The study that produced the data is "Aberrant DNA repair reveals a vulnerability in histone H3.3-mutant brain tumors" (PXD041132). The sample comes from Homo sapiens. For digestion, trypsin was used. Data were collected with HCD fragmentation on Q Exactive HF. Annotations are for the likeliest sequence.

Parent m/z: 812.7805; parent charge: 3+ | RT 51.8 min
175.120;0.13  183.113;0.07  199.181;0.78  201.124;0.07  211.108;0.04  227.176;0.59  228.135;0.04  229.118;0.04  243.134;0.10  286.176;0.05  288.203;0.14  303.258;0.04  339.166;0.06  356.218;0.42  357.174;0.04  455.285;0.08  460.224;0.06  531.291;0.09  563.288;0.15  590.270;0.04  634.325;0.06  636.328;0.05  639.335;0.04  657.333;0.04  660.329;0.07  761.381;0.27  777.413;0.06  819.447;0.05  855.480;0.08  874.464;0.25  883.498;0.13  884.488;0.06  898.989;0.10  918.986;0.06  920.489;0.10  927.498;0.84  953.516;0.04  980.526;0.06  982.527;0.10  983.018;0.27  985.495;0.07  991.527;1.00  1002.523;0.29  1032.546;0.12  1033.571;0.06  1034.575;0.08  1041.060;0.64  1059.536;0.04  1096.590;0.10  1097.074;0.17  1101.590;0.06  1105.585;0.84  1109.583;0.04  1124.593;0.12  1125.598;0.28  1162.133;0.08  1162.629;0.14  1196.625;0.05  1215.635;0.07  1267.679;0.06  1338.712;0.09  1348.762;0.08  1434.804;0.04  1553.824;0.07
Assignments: y17^2 at 991.527, y19^2 at 1105.585, y16^2 at 927.498, a2 at 199.181, y18^2 at 1041.060, b2 at 227.176, b3 at 356.218, y8 at 1002.523, y17-NH3^2 at 983.018, y6 at 761.381, y7 at 874.464, y19-NH3^2 at 1097.074, y2 at 288.203, y20^2 isotope at 1162.629, b8 at 883.498, y1 at 175.120, y18-NH3^2 at 1032.546, internal LE at 243.134, y15^2 at 898.989, y17-H2O^2 at 982.527, y19-H2O^2 at 1096.590, y4 at 531.291, y20^2 at 1162.133, y14^2 at 855.480, b4 at 455.285, y8-NH3 at 985.495, internal EV-CO at 201.124, y5 at 660.329, y13 at 1553.824, y10 at 1215.635, y13^2 at 777.413, y16-NH3^2 at 918.986, y9 at 1101.590, internal EV-H2O at 211.108, b17^2 at 953.516, internal VQ at 228.135, internal EV at 229.118, b13 at 1434.804
Peptide call: LLEVQGSRPGK[+56.0262]NVQLTENEIR, probability 0.85; alternatively something else, probability 0.15
Mods: propionylation on K11; Theoretical neutral mass: 2435.3132 Da; Precursor mass error: +2.6 ppm; Backbone bonds with an ion: 17 of 20; Species: Homo sapiens; Precursor neutral mass: 2435.320 Da